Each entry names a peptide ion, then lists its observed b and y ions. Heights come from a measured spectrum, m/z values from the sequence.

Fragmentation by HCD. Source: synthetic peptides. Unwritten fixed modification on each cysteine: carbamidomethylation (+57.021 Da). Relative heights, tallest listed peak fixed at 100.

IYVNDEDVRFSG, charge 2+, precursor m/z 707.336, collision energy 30
163.071 2 y2
277.155 100 b2
310.140 3 y3
376.223 8 b3
466.241 19 y4
490.266 1 b4
552.770 1 b9^2+
565.309 40 y5
569.262 3 y10^2+
605.293 2 b5
650.794 2 y11^2+
669.820 2 b11^2+
680.336 17 y6
809.379 23 y7
849.362 2 b7
924.406 28 y8
1038.449 83 y9
1104.532 2 b9
1137.517 82 y10
1300.580 14 y11

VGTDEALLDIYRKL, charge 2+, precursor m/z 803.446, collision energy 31
132.102 2 y1
157.097 2 b2
258.145 11 b3
260.197 13 y2
373.172 17 b4
416.298 18 y3
502.214 11 b5
517.324 4 y8^2+
552.842 5 y9^2+
573.251 15 b6
579.361 39 y4
617.364 16 y10^2+
673.851 2 b12^2+
674.877 7 y11^2+
686.336 12 b7
692.445 58 y5
737.899 5 b13^2+
799.420 4 b8
807.472 95 y6
914.447 8 b9
920.556 100 y7
1033.641 58 y8
1104.678 48 y9
1233.720 22 y10
1346.695 7 b12
1348.747 9 y11

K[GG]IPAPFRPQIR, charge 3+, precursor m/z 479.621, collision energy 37
175.119 9 y1
356.229 2 b2
457.272 11 y7^2+
492.791 6 y8^2+
513.314 8 y4
541.317 100 y9^2+
597.859 4 y10^2+
913.537 2 y7

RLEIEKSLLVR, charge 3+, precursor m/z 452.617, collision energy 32
175.119 49 y1
270.192 5 b2
274.187 10 y2
358.245 7 y6^2+
387.271 43 y3
399.235 47 b3
428.748 14 b7^2+
500.355 37 y4
512.319 35 b4
587.388 100 y5
641.362 60 b5
715.482 21 y6
769.457 17 b6
844.525 5 y7

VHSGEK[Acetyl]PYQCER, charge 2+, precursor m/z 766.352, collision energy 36
175.119 14 y1
237.135 78 b2
304.162 2 y2
324.167 10 b3
464.192 3 y3
510.231 2 b5
592.251 2 y4
680.336 6 b6
716.817 17 y11^2+
852.367 52 y6
1022.472 21 y7
1151.515 8 y8
1208.536 38 y9
1295.568 100 y10

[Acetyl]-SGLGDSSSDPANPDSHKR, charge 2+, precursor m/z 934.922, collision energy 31
175.119 16 y1
300.155 29 b3
303.214 8 y2
357.177 11 b4
440.273 7 y3
472.204 12 b5
511.262 40 y9^2+
527.305 34 y4
559.236 14 b6
568.776 2 y10^2+
612.292 3 y11^2+
642.332 4 y5
646.268 2 b7
655.808 3 y12^2+
699.324 17 y13^2+
739.385 64 y6
756.837 3 y14^2+
785.348 7 y15^2+
841.890 3 y16^2+
848.327 1 b9
853.427 17 y7
870.401 7 y17^2+
924.465 6 y8
1016.417 2 b11
1021.517 100 y9
1136.544 9 y10
1223.576 9 y11
1310.608 8 y12
1397.640 5 y13
1512.667 2 y14
1569.689 6 y15
1694.725 1 b17

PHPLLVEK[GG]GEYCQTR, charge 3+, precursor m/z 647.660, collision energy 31
175.119 9 y1
235.119 100 b2
276.167 12 y2
404.225 6 y3
445.256 5 b4
558.340 11 b5
564.256 15 y4
578.264 9 y8^2+
642.786 5 y9^2+
657.408 8 b6
692.320 7 y10^2+
727.319 28 y5
748.862 9 y11^2+
786.451 9 b7
805.404 4 y12^2+
853.930 72 y13^2+
913.383 59 y7
1155.521 12 y8
1284.564 13 y9
1383.632 8 y10
1496.716 3 y11

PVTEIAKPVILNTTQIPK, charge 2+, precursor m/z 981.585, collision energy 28
197.128 11 b2
244.166 58 y2
298.176 5 b3
357.250 11 y3
427.219 37 b4
540.303 37 b5
611.340 42 b6
739.435 42 b7
803.464 16 b15^2+
860.006 11 b16^2+
883.525 16 y16^2+
914.531 5 y8
1048.640 11 b10
1161.724 5 b11
1223.736 100 y11
1351.831 16 y12
1422.868 16 y13
1719.005 11 b16

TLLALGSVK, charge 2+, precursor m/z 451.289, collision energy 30
147.113 4 y1
215.139 45 b2
246.181 4 y2
328.223 5 b3
333.213 3 y3
344.224 1 y7^2+
390.235 12 y4
399.260 1 b4
503.319 21 y5
574.356 42 y6
687.440 100 y7
800.524 3 y8

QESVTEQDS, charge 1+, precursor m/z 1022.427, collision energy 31
106.050 18 y1
221.077 19 y2
258.108 98 b2
345.140 54 b3
349.135 100 y3
444.209 35 b4
478.178 15 y4
545.257 66 b5
579.226 43 y5
674.299 42 b6
802.358 20 b7
917.385 34 b8

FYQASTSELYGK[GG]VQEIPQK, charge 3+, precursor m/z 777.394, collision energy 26
147.113 4 y1
275.171 3 y2
311.139 26 b2
372.224 100 y3
421.243 2 y7^2+
439.198 24 b3
485.308 14 y4
510.235 9 b4
542.311 4 y8^2+
570.822 8 y9^2+
614.351 9 y5
652.354 11 y10^2+
708.896 6 y11^2+
742.409 21 y6
773.417 5 y12^2+
816.933 10 y13^2+
841.478 19 y7
867.457 12 y14^2+
910.973 27 y15^2+
923.436 3 b15^2+
946.492 49 y16^2+
1010.521 39 y17^2+
1027.473 5 b9
1028.505 2 b17^2+
1083.616 5 y8
1092.053 7 y18^2+
1092.534 6 b18^2+
1140.637 25 y9
1303.700 15 y10
1416.785 4 y11
1632.859 3 y13